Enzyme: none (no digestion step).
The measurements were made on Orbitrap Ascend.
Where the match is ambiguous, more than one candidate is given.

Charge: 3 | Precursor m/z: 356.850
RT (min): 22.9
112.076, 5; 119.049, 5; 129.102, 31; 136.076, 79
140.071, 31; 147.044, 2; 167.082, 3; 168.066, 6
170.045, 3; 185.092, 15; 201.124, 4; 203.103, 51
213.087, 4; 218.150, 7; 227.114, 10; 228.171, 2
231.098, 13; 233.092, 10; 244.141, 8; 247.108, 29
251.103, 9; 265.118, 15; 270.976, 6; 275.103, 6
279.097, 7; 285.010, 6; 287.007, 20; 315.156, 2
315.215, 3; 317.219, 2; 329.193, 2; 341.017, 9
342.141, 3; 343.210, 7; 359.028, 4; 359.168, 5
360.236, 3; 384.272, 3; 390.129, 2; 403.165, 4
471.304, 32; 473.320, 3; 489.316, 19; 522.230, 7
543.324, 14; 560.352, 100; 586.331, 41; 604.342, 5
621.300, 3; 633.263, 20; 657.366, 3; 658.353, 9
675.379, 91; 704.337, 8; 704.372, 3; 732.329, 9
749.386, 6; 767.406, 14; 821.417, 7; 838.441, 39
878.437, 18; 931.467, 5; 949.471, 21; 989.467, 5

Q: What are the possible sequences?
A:
1) TEYDSRVKA, high

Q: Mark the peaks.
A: y5 560.352 | y6 675.379 | immonium Y 136.076 | a2 203.103 | y7 838.441 | internal SRVK 471.304 | y8-H2O 949.471 | y5-NH3 543.324 | b2 231.098 | internal YD-CO 251.103 | y6-NH3 658.353 | internal SR 244.141 | y2 218.150 | internal YD 279.097 | internal SRV 343.210 | internal YDSR 522.230 | y7-NH3 821.417 | internal DSR 359.168 | b2-H2O 213.087 | y2-NH3 201.124 | y4 473.320 | y6-H2O 657.366 | internal RVK 384.272 | internal VK 228.171 | y3 317.219

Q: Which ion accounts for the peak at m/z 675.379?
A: You are looking at y6 at m/z 675.379, which corresponds to the last 6 residues (DSRVKA), charge 1+.